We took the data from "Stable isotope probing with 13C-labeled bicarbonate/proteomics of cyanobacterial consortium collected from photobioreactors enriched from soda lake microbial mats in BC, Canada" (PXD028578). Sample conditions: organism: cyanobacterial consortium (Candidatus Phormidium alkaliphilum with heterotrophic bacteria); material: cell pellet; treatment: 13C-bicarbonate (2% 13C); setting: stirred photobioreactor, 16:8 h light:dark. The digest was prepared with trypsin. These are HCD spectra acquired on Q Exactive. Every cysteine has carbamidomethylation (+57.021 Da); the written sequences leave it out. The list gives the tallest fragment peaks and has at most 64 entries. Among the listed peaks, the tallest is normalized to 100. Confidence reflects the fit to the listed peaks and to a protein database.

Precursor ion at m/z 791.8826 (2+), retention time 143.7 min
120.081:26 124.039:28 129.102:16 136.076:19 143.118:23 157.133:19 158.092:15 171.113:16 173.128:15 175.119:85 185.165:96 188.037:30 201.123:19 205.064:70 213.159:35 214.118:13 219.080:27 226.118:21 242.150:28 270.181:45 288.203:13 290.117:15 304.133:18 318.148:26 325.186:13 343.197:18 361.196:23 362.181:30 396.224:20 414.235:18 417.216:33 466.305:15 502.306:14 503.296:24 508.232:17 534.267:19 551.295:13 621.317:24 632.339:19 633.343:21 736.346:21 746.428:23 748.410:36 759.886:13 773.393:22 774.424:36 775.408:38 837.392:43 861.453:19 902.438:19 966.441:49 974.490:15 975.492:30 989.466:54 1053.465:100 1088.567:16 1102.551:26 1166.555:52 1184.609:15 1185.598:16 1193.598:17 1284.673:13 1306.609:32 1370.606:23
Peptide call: LVGM[Oxidation]LSETDLM[Oxidation]WR (prob. 99%)
PTMs: oxidation on M4 and oxidation on M11; Molecular formula: C68H111N17O22S2; Calculated mass: 1581.7531 Da; Error: -1.5 ppm; Matched intensity: 50%; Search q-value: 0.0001; Residues whose order the peaks leave open: L1-V2
Assigned peaks: 1053.465 = y8, 185.165 = a2, 175.119 = y1, 989.466 = y8-CH4SO, 1166.555 = y9, 966.441 = y7, 270.181 = b3, 837.392 = y6, 213.159 = b2, 417.216 = b4, 1306.609 = y11-CH4SO, 1102.551 = y9-CH4SO, 318.148 = GM[Oxidation]L internal, 621.317 = y4, 361.196 = y2, 1370.606 = y11, 773.393 = y6-CH4SO, 736.346 = y5, 902.438 = y7-CH4SO, 304.133 = VGM[Oxidation] internal, 508.232 = y3, 466.305 = b5-CH4SO, 158.092 = y1-NH3, 759.886 = prec-CH4SO++